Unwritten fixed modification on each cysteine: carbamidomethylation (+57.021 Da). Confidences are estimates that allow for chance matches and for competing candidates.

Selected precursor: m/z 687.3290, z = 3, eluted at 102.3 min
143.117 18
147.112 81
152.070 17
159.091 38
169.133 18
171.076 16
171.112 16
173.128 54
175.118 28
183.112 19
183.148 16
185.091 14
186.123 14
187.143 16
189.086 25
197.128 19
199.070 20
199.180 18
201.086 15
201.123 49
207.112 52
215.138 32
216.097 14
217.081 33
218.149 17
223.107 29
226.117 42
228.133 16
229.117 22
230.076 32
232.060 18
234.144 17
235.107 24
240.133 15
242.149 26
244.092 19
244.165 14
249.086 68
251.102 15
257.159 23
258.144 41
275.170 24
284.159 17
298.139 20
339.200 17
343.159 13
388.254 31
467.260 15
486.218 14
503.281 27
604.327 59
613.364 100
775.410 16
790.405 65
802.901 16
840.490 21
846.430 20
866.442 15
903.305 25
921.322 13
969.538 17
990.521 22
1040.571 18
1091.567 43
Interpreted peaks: y(1) at 147.112, y(2)-H2O at 257.159, y(2)-NH3 at 258.144, y(2) at 275.170, internal-LPQ at 339.200, y(3) at 388.254, internal-PQIQ at 467.260, y(5) at 613.364, y(7) at 840.490, b(8)-H2O at 903.305, b(8) at 921.322, y(8) at 969.538, y(9) at 1040.571
Candidates: {"CNDSLDDTVAENLPQIQK": "probable, 90%"}
Mods: only the fixed ones | Elemental formula: C84H138N24O34S | Calculated mass: 2058.9528 Da | Share of listed intensity explained: 25% | Backbone bonds with an ion: 8 of 17 | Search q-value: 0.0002 | Protein's organism: Sparus aurata

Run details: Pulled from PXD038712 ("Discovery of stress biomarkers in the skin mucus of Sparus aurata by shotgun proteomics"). The sample analysed here came from Sparus aurata. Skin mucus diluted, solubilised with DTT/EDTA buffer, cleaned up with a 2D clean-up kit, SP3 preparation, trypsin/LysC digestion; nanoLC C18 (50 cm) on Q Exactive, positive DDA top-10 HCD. Conditions of this sample: material: skin mucus; treatment: hypoxia. Proteolysis: trypsin. Mass spectrometer: Q Exactive.